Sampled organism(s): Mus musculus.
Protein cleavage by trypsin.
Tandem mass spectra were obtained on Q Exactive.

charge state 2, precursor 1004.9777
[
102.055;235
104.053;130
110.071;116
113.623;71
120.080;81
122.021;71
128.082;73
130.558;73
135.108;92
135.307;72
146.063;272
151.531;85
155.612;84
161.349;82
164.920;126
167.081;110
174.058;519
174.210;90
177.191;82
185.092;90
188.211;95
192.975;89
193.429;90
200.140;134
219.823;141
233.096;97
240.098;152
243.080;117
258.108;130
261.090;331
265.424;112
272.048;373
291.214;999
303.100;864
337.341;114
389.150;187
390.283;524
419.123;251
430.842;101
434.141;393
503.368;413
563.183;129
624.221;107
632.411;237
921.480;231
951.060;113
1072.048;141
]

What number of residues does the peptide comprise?
Residue count: 15.

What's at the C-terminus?
That is lysine (K).

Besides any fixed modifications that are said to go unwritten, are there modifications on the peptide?
Yes, it is modified: acetylation on the N-terminus, carbamidomethylation on C10 and an iTRAQ 4-plex tag on K15.

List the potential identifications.
(ac)-MEMEQVNALC(cam)EELVK(itraq4) (confident, 99%)

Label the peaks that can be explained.
291.214: y1 | 390.283: y2 | 503.368: y3 | 632.411: y4 | 921.480: y6 | 174.058: b1 | 303.100: b2 | 434.141: b3 | 563.183: b4 | 146.063: a1 | 233.096: int EM-CO | 240.098: int EQ-H2O | 243.080: int EM-H2O | 258.108: int EQ | 261.090: int EM | 389.150: int MEQ | 419.123: int C(cam)EE | 102.055: imm(E) | 104.053: imm(M)

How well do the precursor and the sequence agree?
Theory gives m/z 1004.9791; the error is then -1.4 ppm.

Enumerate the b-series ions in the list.
b1, b2, b3 and b4.